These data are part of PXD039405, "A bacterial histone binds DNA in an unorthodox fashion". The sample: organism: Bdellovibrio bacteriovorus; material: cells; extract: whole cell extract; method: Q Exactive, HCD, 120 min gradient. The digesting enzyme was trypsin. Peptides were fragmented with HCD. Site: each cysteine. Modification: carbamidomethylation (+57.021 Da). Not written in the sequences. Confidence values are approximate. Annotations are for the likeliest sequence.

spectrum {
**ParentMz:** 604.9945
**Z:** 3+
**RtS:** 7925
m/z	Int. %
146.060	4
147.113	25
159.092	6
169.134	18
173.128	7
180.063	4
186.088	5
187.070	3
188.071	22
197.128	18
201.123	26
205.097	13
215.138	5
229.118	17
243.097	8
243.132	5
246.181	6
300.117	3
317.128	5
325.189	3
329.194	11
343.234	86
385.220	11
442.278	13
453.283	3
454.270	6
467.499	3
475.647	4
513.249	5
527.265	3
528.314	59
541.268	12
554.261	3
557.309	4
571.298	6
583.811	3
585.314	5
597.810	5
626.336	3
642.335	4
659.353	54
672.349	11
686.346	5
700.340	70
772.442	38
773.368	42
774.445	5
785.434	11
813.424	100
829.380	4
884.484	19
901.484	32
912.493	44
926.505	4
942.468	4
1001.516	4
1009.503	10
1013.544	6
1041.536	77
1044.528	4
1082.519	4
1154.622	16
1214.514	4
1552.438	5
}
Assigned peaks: 147.113 -> y1; 159.092 -> immonium W; 169.134 -> internal PV-CO; 186.088 -> internal GQ; 197.128 -> internal PV; 201.123 -> a2; 215.138 -> internal EL-CO; 229.118 -> b2; 243.132 -> internal EL; 246.181 -> y2; 317.128 -> internal MGQ; 325.189 -> internal QPV; 343.234 -> y3; 385.220 -> b3; 453.283 -> y4-H2O; 454.270 -> y4-NH3; 528.314 -> y5; 571.298 -> b4; 585.314 -> internal IRWE; 659.353 -> y6; 672.349 -> a5; 700.340 -> b5; 772.442 -> y7; 785.434 -> a6; 813.424 -> b6; 901.484 -> y8; 912.493 -> b7; 1013.544 -> a8; 1041.536 -> b8; 1154.622 -> b9
First choice: DIRWELVELMGQPVK
Confidence: high
Mods: none
Formula: C82H133N21O23S
Theoretical neutral mass: 1811.9604 Da
Precursor error: +0.7 ppm
Cleavages seen: 12 of 14
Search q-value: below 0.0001
Species: Bdellovibrio bacteriovorus
Precursor neutral mass: 1811.962 Da